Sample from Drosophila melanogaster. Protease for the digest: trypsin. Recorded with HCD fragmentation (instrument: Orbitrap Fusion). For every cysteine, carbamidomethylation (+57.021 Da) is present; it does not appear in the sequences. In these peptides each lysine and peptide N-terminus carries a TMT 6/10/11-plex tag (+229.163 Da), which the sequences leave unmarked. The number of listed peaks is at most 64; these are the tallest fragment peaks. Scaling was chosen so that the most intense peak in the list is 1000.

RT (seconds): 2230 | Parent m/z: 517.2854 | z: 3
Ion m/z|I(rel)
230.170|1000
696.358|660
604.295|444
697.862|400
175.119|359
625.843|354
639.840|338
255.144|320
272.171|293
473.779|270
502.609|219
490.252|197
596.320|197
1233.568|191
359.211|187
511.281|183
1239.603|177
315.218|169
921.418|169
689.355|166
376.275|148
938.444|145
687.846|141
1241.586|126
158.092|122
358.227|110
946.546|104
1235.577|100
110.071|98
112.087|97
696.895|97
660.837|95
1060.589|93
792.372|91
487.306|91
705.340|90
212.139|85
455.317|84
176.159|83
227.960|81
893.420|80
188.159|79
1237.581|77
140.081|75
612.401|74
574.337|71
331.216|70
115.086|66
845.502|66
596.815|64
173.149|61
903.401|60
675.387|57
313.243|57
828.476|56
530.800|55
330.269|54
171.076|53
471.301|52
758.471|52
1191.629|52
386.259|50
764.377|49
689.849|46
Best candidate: Q[Deamidated]MNTSEKPR 99%
PTMs: deamidation on Q1
Elemental formula: C59[13C]8H114N16[15N]2O21S
Calculated monoisotopic mass: 1548.8336 Da
Precursor mass error: +0.5 ppm
Explained intensity: 57%
Observed mass: 1548.834 Da
Residues whose order the peaks leave open: none
Peak identities: immonium R-NH3 112.087; y_1-NH3 158.092; y_1 175.119; whole tag 230.170; y_2-NH3 255.144; y_2 272.171; y_3++ 315.218; a_1 331.216; b_1 359.211; internal KP 455.317; y_6++ 473.779; internal EK 487.306; b_2 490.252; p-H2O+++ 511.281; y_7++ 530.800; internal SEK 574.337; y_8++ 596.320; b_3 604.295; y_3-NH3 612.401; b_7++ 639.840; internal TSEK 675.387; b_4 705.340; y_4 758.471; a_5 764.377; b_5 792.372; y_5-NH3 828.476; y_5 845.502; a_6 893.420; b_6-H2O 903.401; b_6 921.418; y_6 946.546; y_7 1060.589; y_8 1191.629